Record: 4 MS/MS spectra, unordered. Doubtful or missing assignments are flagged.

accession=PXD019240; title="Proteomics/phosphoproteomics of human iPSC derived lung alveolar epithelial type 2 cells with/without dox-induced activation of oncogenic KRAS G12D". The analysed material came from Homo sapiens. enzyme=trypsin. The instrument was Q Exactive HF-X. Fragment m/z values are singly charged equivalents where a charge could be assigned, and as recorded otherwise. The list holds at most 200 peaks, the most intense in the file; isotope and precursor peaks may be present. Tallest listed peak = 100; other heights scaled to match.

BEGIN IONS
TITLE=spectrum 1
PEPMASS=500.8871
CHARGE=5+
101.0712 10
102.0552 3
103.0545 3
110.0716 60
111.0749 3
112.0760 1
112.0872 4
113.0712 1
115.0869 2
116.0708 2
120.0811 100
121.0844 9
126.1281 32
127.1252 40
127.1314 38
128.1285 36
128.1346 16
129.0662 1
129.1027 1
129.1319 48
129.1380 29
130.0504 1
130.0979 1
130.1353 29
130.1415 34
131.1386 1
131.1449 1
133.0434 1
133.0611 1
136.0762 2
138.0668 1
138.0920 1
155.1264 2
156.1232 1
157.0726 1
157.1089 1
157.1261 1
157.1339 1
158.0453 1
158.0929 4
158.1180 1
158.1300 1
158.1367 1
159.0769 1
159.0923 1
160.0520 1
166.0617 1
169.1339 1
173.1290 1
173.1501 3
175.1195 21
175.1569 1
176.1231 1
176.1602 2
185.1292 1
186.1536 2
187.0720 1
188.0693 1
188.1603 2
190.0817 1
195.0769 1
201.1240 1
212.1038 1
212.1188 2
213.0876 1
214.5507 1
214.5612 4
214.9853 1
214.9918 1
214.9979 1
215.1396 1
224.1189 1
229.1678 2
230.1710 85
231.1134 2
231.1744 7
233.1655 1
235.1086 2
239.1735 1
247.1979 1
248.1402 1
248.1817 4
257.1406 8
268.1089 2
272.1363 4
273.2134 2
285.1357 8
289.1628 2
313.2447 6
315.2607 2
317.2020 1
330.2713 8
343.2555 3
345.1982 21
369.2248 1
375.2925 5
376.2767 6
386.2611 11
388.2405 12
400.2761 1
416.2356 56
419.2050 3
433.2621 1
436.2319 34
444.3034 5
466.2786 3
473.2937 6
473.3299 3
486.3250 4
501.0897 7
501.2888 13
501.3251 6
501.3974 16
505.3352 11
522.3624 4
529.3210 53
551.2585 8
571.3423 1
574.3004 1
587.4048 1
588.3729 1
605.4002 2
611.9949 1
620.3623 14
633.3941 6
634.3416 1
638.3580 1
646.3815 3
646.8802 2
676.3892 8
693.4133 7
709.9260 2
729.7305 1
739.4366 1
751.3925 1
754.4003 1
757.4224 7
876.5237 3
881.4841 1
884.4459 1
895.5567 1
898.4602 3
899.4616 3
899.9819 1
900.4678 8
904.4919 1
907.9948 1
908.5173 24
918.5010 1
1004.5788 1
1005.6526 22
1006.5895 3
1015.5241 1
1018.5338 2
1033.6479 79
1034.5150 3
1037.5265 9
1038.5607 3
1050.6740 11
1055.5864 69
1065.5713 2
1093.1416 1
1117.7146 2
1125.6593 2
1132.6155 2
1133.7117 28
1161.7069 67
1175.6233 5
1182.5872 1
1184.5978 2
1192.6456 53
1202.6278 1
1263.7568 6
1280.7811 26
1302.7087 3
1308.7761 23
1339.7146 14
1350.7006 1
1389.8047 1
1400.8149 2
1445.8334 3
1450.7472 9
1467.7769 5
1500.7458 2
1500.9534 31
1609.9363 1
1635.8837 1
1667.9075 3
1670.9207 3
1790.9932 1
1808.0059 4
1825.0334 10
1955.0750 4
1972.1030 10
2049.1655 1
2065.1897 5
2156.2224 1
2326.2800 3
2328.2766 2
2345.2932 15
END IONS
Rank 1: (+229.16)-DAIFK(+229.16)QFHFK(+229.16)DFNR
Confidence: 99%
Competing matches: none
Monoisotopic mass: 2499.3995 Da | Precursor error: -0.2 ppm | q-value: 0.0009
Peak assignments:
  120.0811 immonium F
  230.1710 tag ion
  1033.6479 b5
  1055.5864 y6
  1161.7069 b6
  110.0716 immonium H
  416.2356 b2
  529.3210 b3
  1192.6456 y7
  129.1319 reporter
  127.1252 reporter
  127.1314 reporter
  128.1285 reporter
  436.2319 y3
  130.1415 reporter
  126.1281 reporter
  129.1380 reporter
  130.1353 reporter
  1133.7117 a6
  1280.7811 a7
  908.5173 y5
  1308.7761 b7
  1005.6526 a5
  345.1982 b1
  175.1195 y1
  128.1346 reporter
  1339.7146 y8
  620.3623 internal FK(+229.16)D
  388.2405 a2
  505.3352 internal FK(+229.16)
  1972.1030 y11
  101.0712 immonium Q
  1825.0334 y10
  121.0844 immonium F M+1
  1450.7472 y9-NH3
  285.1357 internal FH
  257.1406 internal FH-CO
  676.3892 b4
  551.2585 y4
  231.1744 tag ion M+1
  757.4224 internal HFK(+229.16)D
  633.3941 internal FK(+229.16)Q
  473.2937 internal K(+229.16)D
  2065.1897 b11
  1175.6233 y7-NH3
  1467.7769 y9
  112.0872 immonium R-NH3
  486.3250 internal K(+229.16)Q
  158.0929 y1-NH3
  272.1363 y2-NH3
  1808.0059 y10-NH3
  1955.0750 y11-NH3
  1445.8334 b8
  646.3815 b7-NH3++
  1038.5607 y6-NH3
  111.0749 immonium H M+1
  419.2050 y3-NH3
  289.1628 y2
  646.8802 b7-NH3++ M+1
  157.1339 internal AI-CO
  2156.2224 y13
  131.1386 reporter
  131.1449 reporter
  176.1231 y1 M+1
  185.1292 internal AI
  157.1089 y1-H2O
  317.2020 a1

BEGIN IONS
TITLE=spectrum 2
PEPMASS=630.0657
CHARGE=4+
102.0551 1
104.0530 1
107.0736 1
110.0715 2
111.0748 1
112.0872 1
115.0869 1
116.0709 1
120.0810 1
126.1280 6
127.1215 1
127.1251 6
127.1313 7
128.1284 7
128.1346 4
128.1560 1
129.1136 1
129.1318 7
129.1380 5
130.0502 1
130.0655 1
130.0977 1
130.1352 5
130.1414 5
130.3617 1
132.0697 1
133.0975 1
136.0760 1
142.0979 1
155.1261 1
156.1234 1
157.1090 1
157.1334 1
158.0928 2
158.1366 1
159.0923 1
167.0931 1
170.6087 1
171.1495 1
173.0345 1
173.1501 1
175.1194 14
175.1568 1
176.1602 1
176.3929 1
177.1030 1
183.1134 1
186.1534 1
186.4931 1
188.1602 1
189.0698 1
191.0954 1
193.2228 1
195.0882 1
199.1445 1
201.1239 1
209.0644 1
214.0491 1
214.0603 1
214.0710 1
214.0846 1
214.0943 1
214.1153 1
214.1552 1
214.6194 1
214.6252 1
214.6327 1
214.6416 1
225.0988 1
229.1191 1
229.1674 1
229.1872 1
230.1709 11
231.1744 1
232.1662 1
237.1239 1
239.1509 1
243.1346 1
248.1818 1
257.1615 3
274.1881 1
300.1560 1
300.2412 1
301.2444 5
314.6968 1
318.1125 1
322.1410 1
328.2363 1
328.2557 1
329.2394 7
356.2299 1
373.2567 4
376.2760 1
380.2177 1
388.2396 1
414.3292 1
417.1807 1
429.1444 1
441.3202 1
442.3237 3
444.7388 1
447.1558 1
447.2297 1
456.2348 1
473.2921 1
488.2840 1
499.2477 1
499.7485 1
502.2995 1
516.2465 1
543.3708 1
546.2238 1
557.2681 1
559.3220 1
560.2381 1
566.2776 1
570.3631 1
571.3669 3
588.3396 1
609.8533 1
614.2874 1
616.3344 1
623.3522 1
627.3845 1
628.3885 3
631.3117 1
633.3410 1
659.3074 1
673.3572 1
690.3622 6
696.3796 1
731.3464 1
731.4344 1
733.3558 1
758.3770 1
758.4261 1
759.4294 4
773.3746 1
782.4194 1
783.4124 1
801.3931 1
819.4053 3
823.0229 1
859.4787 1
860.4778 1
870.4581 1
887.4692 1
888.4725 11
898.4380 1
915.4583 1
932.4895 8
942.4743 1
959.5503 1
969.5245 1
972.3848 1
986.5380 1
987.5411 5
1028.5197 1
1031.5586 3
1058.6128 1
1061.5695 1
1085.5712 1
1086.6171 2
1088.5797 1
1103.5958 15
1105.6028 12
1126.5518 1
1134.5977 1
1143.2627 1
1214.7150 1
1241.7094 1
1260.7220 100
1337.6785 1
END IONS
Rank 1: (+229.16)-TGPMGHTYGFIDLDSHAEALR
Confidence: 60%
Competing matches: (+229.16)-SLEMC(+57.02)SIQRDIEYFVNQR (5%)
More than one peptide fits the precursor and some of the fragments.
Peak assignments under the best match:
  175.1194 y1
  230.1709 tag ion
  129.1318 reporter
  127.1313 reporter
  128.1284 reporter
  126.1280 reporter
  127.1251 reporter
  129.1380 reporter
  130.1414 reporter
  130.1352 reporter
  128.1346 reporter
  110.0715 immonium H
  158.0928 y1-NH3
  102.0551 immonium E
  104.0530 immonium M
  673.3572 b5
  112.0872 immonium R-NH3
  559.3220 y5
  696.3796 y6
  300.1560 y8+++
  157.1090 y1-H2O
  616.3344 b4
  783.4124 y7
  120.0810 immonium F
  488.2840 y4
  388.2396 b2
  566.2776 b9++
  588.3396 a4
  456.2348 b7++
  136.0760 immonium Y
  898.4380 y8
  801.3931 b13-H2O++
  557.2681 b9-H2O++
  447.2297 b7-H2O++
  111.0748 immonium H M+1
  231.1744 tag ion M+1
  1126.5518 y10
  127.1215 reporter
  129.1136 immonium R

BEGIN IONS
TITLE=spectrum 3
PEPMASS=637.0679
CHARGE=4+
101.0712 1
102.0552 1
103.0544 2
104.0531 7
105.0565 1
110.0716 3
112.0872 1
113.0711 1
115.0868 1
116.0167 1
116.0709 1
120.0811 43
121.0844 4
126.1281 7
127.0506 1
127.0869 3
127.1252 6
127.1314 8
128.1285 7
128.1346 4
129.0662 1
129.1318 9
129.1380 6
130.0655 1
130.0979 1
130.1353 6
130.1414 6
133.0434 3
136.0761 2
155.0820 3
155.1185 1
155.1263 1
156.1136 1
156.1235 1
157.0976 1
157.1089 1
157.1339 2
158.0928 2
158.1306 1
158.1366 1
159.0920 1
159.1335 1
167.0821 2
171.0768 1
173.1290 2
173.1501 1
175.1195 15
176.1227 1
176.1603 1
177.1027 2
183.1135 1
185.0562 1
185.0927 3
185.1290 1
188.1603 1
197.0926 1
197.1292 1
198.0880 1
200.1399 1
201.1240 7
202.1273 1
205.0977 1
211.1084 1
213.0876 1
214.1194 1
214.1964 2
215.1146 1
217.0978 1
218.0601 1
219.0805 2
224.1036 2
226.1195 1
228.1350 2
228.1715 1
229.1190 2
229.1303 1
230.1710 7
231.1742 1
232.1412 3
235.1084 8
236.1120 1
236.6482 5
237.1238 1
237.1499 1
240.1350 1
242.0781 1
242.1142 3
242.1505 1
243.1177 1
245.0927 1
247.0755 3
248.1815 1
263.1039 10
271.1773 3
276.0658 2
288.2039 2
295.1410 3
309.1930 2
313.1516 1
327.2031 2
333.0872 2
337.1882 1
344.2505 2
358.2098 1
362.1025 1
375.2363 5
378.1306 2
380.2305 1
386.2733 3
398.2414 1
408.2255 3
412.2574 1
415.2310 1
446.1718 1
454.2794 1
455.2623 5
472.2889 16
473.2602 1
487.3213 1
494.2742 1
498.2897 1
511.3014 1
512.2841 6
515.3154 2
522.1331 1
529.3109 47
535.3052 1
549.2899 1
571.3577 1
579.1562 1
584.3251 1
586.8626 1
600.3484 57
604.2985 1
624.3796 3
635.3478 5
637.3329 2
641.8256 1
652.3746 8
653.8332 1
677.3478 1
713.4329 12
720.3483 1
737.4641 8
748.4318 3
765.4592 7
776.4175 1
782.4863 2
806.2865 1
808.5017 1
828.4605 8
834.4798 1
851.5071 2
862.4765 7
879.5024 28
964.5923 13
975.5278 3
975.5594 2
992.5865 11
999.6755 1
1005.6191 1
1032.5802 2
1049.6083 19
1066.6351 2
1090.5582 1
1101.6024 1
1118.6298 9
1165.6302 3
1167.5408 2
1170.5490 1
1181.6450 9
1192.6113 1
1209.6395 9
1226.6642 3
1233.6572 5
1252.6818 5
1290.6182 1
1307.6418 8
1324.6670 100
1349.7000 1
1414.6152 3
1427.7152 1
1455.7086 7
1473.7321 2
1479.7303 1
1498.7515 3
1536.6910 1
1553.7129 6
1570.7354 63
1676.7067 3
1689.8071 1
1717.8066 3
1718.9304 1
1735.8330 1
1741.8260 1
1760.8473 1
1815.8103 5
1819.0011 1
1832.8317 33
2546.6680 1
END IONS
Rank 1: (+229.16)-REHINLGC(+57.02)DMDFDIAGPSIR
Confidence: 99%
Competing matches: none
Monoisotopic mass: 2544.2416 Da | Precursor error: +0.3 ppm | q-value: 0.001
Peak assignments:
  1324.6670 b9
  1570.7354 b11
  600.3484 y6
  529.3109 y5
  120.0811 immonium F
  1832.8317 b13
  879.5024 b5
  1049.6083 b7
  472.2889 y4
  175.1195 y1
  964.5923 a6
  713.4329 y7
  992.5865 b6
  263.1039 internal DF
  1181.6450 a8
  1209.6395 b8
  129.1318 reporter
  235.1084 internal DF-CO
  828.4605 y8
  1307.6418 b9-NH3
  652.3746 b3
  737.4641 a4
  127.1314 reporter
  1455.7086 b10
  201.1240 internal SI
  126.1281 reporter
  862.4765 b5-NH3
  230.1710 tag ion
  104.0531 immonium M
  765.4592 b4
  128.1285 reporter
  130.1353 reporter
  127.1252 reporter
  130.1414 reporter
  129.1380 reporter
  512.2841 y5-NH3
  1553.7129 b11-NH3
  635.3478 b3-NH3
  455.2623 y4-NH3
  375.2363 y3
  236.6482 y4++
  1815.8103 b13-NH3
  121.0844 immonium F M+1
  128.1346 reporter
  242.1142 internal GPS
  110.0716 immonium H
  271.1773 y2-NH3
  185.0927 internal PS
  748.4318 b4-NH3
  624.3796 a3
  1717.8066 b12
  133.0434 immonium C(cam)
  127.0869 internal GP-CO
  386.2733 b1
  155.0820 internal GP
  247.0755 internal DM
  975.5278 y9
  288.2039 y2
  158.0928 y1-NH3
  851.5071 a5
  219.0805 internal DM-CO
  1032.5802 b7-NH3
  333.0872 internal GC(+57.02)D
  224.1036 internal GPS-H2O
  515.3154 b2
  378.1306 internal DFD
  276.0658 internal C(+57.02)D
  173.1290 internal SI-CO
  229.1190 internal DI
  228.1350 y4-NH3++
  975.5594 b6-NH3
  167.0821 internal PS-H2O
  157.1339 internal IA-CO
  102.0552 immonium E
  1689.8071 a12
  362.1025 internal DMD
  1090.5582 y10
  236.1120 internal DF-CO M+1
  398.2414 internal INLG
  1192.6113 b8-NH3
  313.1516 internal AGPS
  185.1290 internal IA
  358.2098 y3-NH3
  237.1499 y4++ M+1
  183.1135 internal SI-H2O
  112.0872 immonium R-NH3
  176.1227 y1 M+1
  498.2897 b2-NH3
  446.1718 internal LGC(+57.02)D
  511.3014 y5-H2O
  1427.7152 a10
  157.0976 internal PS-CO
  218.0601 internal GC(+57.02)
  522.1331 internal C(+57.02)DMD
  101.0712 internal AG-CO
  129.0662 internal AG
  202.1273 internal SI M+1
  653.8332 b9-H2O++
  157.1089 y1-H2O
  487.3213 a2
  226.1195 internal AGP
  242.1505 internal IAG
  454.2794 y4-H2O
  231.1742 tag ion M+1
  243.1177 internal GPS M+1
  105.0565 immonium M M+1

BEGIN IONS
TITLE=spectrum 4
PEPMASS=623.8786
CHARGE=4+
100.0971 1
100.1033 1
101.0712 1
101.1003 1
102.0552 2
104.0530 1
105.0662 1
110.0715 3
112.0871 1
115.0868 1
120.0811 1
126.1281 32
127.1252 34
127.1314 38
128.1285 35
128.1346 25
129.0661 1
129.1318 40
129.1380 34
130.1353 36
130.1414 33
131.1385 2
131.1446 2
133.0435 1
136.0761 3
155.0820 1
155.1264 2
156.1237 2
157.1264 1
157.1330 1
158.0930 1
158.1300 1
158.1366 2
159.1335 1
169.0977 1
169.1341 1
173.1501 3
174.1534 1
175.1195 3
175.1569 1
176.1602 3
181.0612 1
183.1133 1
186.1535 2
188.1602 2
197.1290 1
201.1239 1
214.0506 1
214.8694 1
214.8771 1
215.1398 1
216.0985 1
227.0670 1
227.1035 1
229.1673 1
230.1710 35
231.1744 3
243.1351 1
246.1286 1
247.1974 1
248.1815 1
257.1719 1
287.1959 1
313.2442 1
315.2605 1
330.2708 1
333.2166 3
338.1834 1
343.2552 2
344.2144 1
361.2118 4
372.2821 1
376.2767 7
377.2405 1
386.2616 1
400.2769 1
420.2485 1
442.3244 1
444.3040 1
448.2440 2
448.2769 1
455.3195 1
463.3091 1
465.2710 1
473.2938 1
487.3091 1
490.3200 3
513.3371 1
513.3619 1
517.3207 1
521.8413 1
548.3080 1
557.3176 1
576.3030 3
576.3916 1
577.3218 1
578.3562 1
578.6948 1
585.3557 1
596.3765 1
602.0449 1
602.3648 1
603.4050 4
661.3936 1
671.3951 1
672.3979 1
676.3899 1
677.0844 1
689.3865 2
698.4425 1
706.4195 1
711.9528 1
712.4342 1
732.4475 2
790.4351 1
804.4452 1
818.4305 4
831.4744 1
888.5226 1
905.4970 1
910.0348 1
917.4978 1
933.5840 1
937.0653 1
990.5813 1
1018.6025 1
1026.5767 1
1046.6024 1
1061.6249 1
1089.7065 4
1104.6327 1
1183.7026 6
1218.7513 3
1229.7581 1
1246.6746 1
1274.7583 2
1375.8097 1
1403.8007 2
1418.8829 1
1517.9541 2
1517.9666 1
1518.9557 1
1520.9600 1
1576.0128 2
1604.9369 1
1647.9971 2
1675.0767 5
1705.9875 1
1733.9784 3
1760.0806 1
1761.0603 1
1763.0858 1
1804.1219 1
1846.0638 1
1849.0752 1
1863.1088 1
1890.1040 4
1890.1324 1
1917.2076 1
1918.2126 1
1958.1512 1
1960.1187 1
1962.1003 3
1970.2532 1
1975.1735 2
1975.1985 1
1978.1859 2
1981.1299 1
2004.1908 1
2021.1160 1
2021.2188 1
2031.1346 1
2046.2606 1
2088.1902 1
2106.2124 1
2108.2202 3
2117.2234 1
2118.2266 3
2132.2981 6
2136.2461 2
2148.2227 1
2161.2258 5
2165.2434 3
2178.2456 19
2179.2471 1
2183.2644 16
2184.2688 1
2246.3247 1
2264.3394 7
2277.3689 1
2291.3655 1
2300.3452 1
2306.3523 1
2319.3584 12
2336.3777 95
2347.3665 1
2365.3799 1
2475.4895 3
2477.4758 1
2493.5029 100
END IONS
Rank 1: (+229.16)-MSQLEVK(+229.16)EK(+229.16)ELNK(+229.16)
Confidence: 90%
Competing matches: none
Monoisotopic mass: 2491.4855 Da | Precursor error: -0.1 ppm | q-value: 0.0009
Peak assignments:
  129.1318 reporter
  127.1314 reporter
  130.1353 reporter
  128.1285 reporter
  230.1710 tag ion
  129.1380 reporter
  127.1252 reporter
  130.1414 reporter
  126.1281 reporter
  128.1346 reporter
  376.2767 y1
  2132.2981 y12
  1675.0767 y8
  1089.7065 y5
  818.4305 b5
  361.2118 b1
  1890.1040 b10
  603.4050 y3
  490.3200 y2
  231.1744 tag ion M+1
  576.3030 b3
  1218.7513 y6
  333.2166 a1
  689.3865 b4
  131.1385 reporter
  1403.8007 b8
  732.4475 y4
  102.0552 immonium E
  1576.0128 y7
  448.2440 b2
  131.1446 reporter
  1274.7583 b7
  1804.1219 y9
  1917.2076 y10
  917.4978 b6
  101.0712 immonium Q
  1918.2126 y10 M+1
  548.3080 a3
  473.2938 y2-NH3
  1761.0603 b9
  790.4351 a5
  1375.8097 a8
  2117.2234 b12
  661.3936 a4
  420.2485 a2
  104.0530 immonium M
  602.0449 y9+++
  706.4195 b12+++